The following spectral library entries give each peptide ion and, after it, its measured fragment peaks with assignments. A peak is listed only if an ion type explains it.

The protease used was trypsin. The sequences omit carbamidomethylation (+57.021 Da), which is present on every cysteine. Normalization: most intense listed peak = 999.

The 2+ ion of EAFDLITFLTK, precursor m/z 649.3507
> [609.355]=999 y5
> [722.439]=905 y6
> [445.167]=587 b4-H2O
> [950.553]=529 y8
> [835.527]=451 y7
> [558.253]=249 b5-H2O
> [508.306]=219 y4
> [248.157]=155 y2
> [376.183]=121 internal FDL
> [549.313]=121 y9++
> [576.259]=90 b5
> [1097.622]=81 y9
> [263.101]=75 internal FD
> [361.238]=69 y3
> [548.265]=67 a5
> [463.175]=61 b4
> [443.249]=60 internal DLIT
> [330.140]=59 b3-H2O
> [772.392]=50 b7-H2O
> [932.548]=36 y8-H2O
> [671.329]=33 b6-H2O
> [640.342]=22 prec-H2O++
> [328.220]=20 internal LIT
> [362.202]=19 internal ITF
Match confidence: 0.99

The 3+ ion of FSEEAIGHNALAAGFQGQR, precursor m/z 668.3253
> [692.342]=999 y6
> [834.417]=774 y8
> [763.380]=708 y7
> [1855.899]=598 y18
> [635.320]=470 y5
> [1768.864]=462 y17
> [528.733]=353 b10++
> [488.250]=343 y4
> [1510.770]=340 y15
> [1639.827]=322 y16
> [1439.739]=291 y14
> [1141.555]=251 a11
> [1169.544]=215 b11
> [360.194]=185 y3
> [1750.851]=182 y17-H2O
> [1056.477]=174 b10
> [564.224]=144 b5
> [985.426]=140 b9
> [663.833]=132 y13++
> [417.155]=130 internal SEEA
> [346.133]=128 b3-H2O
> [822.374]=123 b16++
> [947.505]=116 y9
> [1132.594]=111 y11
> [585.277]=104 b11++
> [1837.886]=90 y18-H2O
> [364.146]=82 b3
> [493.187]=71 b4
> [1621.806]=61 y16-H2O
> [1311.628]=57 b13
> [1018.540]=54 y10
> [1223.565]=52 b12-NH3
> [519.734]=49 b10-H2O++
> [382.192]=48 y7++
> [235.110]=45 b2
Match confidence: 0.99

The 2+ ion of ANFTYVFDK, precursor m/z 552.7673
> [671.337]=999 y5
> [772.385]=877 y6
> [409.202]=815 y3
> [919.456]=645 y7
> [508.270]=332 y4
> [333.149]=193 b3
> [417.170]=188 b4-NH3
> [544.261]=162 prec-NH3++
> [460.225]=137 y7++
> [754.359]=132 y6-H2O
> [262.116]=94 internal NF
> [263.135]=84 internal YV
> [262.134]=81 y2
> [412.178]=78 internal FTY
> [316.124]=65 b3-NH3
> [543.763]=59 prec-H2O++
> [511.249]=57 internal FTYV
> [386.693]=56 y6++
> [1033.480]=56 y8
Match confidence: 0.99

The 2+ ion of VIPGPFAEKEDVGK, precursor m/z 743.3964
> [1273.633]=999 y12
> [1485.788]=155 prec
> [1119.556]=79 y10
> [1255.621]=34 y12-H2O
> [588.796]=32 y11++
> [875.443]=29 y8
> [804.405]=25 y7
> [470.233]=22 internal PGPFA
> [675.357]=17 y6
> [694.365]=12 y13++ isotope
> [693.861]=12 y13++
> [547.261]=12 y5
Match confidence: 0.99